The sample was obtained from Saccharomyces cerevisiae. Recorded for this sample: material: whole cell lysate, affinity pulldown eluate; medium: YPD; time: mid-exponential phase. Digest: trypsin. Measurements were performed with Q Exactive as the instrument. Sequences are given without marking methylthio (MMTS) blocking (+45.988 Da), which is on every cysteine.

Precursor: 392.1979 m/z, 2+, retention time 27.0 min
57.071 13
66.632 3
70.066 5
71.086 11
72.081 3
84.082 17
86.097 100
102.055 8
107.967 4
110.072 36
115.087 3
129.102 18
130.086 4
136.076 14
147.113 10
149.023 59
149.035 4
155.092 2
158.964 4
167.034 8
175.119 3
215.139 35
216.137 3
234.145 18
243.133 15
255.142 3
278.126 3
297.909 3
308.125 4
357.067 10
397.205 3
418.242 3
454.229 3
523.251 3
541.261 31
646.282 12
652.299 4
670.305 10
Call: LESGYSK
Match confidence: almost certain, 99%
Elemental formula: C34H54N8O13 | Calculated mass: 782.3810 Da | Precursor mass error: +0.3 ppm | Share of listed intensity explained: 61% | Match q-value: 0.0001 | Taxon: Saccharomyces cerevisiae | Observed mass: 782.381 Da
Ions assigned: immonium K-NH3 (84.082), immonium L/I (86.097), immonium E (102.055), y1-H2O (129.102), y1-NH3 (130.086), immonium Y (136.076), y1 (147.113), a2 (215.139), y2-H2O (216.137), y2 (234.145), b2 (243.133), internal SGY (308.125), y3 (397.205), y4 (454.229), y5-H2O (523.251), y5 (541.261), y6-H2O (652.299), y6 (670.305)